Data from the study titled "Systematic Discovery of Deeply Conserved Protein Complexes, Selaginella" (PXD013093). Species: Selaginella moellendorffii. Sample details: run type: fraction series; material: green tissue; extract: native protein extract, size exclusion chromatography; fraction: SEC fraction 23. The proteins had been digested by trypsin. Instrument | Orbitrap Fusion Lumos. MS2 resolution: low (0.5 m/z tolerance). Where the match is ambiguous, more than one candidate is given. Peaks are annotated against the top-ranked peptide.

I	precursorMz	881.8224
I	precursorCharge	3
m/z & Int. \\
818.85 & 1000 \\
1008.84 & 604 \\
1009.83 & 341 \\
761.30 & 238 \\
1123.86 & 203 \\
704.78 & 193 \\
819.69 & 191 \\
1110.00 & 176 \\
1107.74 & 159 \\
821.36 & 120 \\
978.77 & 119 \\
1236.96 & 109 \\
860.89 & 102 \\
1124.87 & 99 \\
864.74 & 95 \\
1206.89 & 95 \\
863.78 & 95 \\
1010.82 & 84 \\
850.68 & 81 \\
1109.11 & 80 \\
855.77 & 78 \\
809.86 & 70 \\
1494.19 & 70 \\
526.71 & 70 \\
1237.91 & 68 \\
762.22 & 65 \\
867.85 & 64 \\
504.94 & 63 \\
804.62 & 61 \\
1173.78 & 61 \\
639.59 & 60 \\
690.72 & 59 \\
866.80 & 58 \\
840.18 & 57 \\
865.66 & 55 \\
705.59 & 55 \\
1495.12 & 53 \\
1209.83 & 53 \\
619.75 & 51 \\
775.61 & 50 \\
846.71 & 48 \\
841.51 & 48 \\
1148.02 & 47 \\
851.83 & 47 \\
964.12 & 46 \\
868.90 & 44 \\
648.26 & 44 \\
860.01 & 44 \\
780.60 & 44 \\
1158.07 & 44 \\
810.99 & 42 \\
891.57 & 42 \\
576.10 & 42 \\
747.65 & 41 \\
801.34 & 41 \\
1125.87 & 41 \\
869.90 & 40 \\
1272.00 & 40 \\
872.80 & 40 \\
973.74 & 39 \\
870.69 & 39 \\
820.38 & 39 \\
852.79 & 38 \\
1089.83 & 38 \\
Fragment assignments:
| m/z | ion |
|---|---|
| 1008.84 | y9 |
| 1123.86 | y10 +D |
| 1236.96 | y11 +L |
| 1494.19 | y14 +SGL |
| 747.65 | y14^2+ |
| 576.10 | b10^2+ |
| 704.78 | b13^2+ +SGL |
| 761.30 | b14^2+ +L |
| 818.85 | b15^2+ +D |
| 1009.83 | y9 iso1 |
| 1124.87 | y10 iso1 |
| 1495.12 | y14 iso1 |
Candidate sequences:
* AVQKPIYNHVSGLLDPPELIQSPK (0.90)
Formula: C121H195N31O35 | Calculated mass: 2642.4432 Da | Matched intensity: 47% | Backbone bonds with an ion: 4 of 23 | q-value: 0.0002 | Measured neutral mass: 2642.445 Da